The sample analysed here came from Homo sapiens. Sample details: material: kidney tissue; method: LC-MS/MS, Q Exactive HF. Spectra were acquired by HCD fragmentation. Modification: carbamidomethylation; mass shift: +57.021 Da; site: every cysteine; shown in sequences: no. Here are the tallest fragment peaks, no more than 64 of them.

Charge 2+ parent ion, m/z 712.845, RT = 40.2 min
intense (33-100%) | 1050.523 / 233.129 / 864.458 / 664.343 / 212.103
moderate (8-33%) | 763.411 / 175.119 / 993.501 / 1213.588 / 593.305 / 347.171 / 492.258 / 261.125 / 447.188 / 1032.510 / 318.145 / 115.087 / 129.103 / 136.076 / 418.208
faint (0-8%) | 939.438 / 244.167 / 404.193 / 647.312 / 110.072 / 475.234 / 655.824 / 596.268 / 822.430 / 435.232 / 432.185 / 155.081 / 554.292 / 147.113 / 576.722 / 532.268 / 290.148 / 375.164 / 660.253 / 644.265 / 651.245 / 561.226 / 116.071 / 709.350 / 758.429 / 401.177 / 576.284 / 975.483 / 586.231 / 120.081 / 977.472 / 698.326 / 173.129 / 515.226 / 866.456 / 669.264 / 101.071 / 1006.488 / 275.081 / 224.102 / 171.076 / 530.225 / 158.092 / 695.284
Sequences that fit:
  GGPYGETVATGPYR (confident)
Calculated mass: 1423.6732 Da | Explained intensity: 82% | Backbone bonds with an ion: 11 of 13
Explained peaks:
136.076,imm(Y)
155.081,int GP
158.092,y1-NH3+
175.119,y1+
212.103,b3+
233.129,int PY-CO
261.125,int PY
318.145,int GPY
347.171,a4+
375.164,b4+
404.193,a5+
418.208,y3-NH3+
432.185,b5+
435.232,y3+
447.188,int PYGE
475.234,y4-NH3+
492.258,y4+
561.226,b6+
576.284,y5-NH3+
593.305,y5+
644.265,b7-H2O+
647.312,y6-NH3+
655.824,y12++
664.343,y6+
763.411,y7+
864.458,y8+
975.483,y9-H2O+
993.501,y9+
1032.510,y10-H2O+
1050.523,y10+
1213.588,y11+